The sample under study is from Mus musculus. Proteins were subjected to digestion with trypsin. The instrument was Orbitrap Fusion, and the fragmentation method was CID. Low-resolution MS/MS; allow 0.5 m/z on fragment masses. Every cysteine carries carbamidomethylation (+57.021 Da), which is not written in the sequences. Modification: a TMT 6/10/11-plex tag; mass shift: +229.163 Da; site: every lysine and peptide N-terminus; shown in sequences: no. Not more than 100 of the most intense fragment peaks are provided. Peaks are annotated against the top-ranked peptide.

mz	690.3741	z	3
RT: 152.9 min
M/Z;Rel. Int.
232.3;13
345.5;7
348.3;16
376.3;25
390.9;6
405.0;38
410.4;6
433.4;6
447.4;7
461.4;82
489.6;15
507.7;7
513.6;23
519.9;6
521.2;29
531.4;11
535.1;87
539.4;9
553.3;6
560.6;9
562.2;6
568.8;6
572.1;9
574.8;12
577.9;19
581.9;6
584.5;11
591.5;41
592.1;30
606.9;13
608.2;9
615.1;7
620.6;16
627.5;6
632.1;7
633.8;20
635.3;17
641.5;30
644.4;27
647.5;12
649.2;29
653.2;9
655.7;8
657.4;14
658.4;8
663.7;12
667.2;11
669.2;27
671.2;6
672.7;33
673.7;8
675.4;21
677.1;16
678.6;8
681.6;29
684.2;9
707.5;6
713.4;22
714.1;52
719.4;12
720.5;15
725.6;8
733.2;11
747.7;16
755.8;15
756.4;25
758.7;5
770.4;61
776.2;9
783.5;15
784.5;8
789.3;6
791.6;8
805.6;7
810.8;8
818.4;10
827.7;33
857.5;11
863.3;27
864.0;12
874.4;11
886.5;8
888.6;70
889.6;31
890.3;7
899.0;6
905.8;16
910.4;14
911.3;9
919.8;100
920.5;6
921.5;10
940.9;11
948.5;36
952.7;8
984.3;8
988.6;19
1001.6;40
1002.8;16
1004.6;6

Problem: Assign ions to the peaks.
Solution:
y2	232.3
y5	531.4
y6	644.4
y8	888.6
y9	1001.6
y10(2+)	574.8
b4(2+)	348.3
b5(2+)	405.0
b6	921.5
b6(2+)	461.4
b7(2+)	535.1
b8(2+)	591.5
b9(2+)	649.2
b10(2+)	713.4
b11(2+)	770.4
b12(2+)	827.7
b13(2+)	863.3
b14(2+)	919.8
b15(2+)	948.5
y7-NH3	756.4
a2	410.4
y8 M+1	889.6
y9 M+1	1002.8

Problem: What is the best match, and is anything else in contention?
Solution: HAPCILFIDEIDAIGR
Reliability: 99%

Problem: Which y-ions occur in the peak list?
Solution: y2, y5, y6, y8, y9 and y10.